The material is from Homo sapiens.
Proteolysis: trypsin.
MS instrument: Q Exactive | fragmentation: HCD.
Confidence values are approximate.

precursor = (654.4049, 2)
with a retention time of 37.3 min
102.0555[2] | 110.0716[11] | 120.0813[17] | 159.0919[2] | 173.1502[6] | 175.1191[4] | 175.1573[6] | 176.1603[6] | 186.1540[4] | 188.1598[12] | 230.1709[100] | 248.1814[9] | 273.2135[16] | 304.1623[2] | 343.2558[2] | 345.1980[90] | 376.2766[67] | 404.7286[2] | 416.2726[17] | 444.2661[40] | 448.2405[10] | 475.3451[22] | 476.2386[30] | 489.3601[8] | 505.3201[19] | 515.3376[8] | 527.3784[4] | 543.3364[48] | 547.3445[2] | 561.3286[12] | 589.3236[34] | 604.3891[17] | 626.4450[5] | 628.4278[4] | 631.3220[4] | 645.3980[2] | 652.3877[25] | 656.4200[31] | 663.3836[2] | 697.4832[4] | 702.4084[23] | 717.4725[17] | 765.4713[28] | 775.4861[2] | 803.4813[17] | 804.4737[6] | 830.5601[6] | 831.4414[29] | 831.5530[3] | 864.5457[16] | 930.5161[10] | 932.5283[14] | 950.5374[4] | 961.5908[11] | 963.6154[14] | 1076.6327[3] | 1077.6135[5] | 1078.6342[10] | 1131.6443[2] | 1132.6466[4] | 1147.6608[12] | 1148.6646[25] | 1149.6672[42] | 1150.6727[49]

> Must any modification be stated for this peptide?
Yes; a TMT 6/10/11-plex tag on the N-terminus and a TMT 6/10/11-plex tag on K7.

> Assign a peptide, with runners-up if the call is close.
[TMT6plex]-DVVLFEK[TMT6plex]
Chance of being right: 99%

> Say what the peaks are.
- Imm-E, 102.0555
- Imm-F, 120.0813
- intact tag, 230.1709
- b1, 345.1980
- y1, 376.2766
- a2, 416.2726
- b2, 444.2661
- y2, 505.3201
- a3, 515.3376
- b3, 543.3364
- a4, 628.4278
- precursor-H2O^2+, 645.3980
- y3, 652.3877
- b4, 656.4200
- y4, 765.4713
- b5, 803.4813
- y5, 864.5457
- b6, 932.5283
- y6, 963.6154

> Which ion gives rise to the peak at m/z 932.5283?
Ion b6 is the peak at m/z 932.5283: the first 6 residues (DVVLFE), charge 1+.

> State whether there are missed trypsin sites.
None.